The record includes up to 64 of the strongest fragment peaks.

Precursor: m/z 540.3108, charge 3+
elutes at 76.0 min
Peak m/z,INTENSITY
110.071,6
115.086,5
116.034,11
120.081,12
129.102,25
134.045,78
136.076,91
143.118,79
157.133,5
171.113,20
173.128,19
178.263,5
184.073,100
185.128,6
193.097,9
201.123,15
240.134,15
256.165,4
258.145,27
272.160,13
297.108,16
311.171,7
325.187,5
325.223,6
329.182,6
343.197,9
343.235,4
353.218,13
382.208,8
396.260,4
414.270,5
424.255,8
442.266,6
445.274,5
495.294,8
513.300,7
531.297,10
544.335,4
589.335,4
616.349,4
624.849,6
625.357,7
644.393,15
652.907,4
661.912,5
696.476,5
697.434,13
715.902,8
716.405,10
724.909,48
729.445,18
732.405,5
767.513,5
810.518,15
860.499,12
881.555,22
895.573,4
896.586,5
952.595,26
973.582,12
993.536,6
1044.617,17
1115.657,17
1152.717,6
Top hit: GLSLAALKKALAAGGYD 99%
Mods: none | Monoisotopic mass: 1617.9090 Da | Precursor mass error: +1.0 ppm | Explained intensity: 57% | Backbone bonds with an ion: 8 of 16 | From protein: Histone H1.5 (H1-5, P16401) | Organism: Homo sapiens | Neutral mass: 1617.911 Da
Peak identities: [(134.045, "y1+"), (297.108, "y2+"), (993.536, "y10+"), (589.335, "y12++"), (624.849, "y13++"), (724.909, "y15++"), (171.113, "b2+"), (258.145, "b3+"), (442.266, "b5+"), (513.300, "b6+"), (661.912, "b15++"), (116.034, "y1-H2O+"), (715.902, "y15-H2O++"), (240.134, "b3-H2O+"), (353.218, "b4-H2O+"), (424.255, "b5-H2O+"), (495.294, "b6-H2O+"), (652.907, "b15-H2O++"), (143.118, "a2+"), (414.270, "a5+"), (157.133, "internal LA-CO"), (173.128, "internal LS-CO"), (185.128, "internal LA"), (201.123, "internal LS"), (256.165, "internal LAA"), (272.160, "internal SLA"), (343.197, "internal SLAA"), (136.076, "imm(Y)"), (625.357, "y13++ iso1"), (716.405, "y15-H2O++ iso1")]

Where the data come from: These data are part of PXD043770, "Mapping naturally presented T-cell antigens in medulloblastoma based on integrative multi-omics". Biological source: Homo sapiens. Sample conditions: material: brain tumor tissue; clinical group: medulloblastoma; extract: HLA class II immunoprecipitation (Tü39 and L243). Prep note: protease digestion skipped. Fragmentation: HCD; instrument: Orbitrap Fusion Lumos.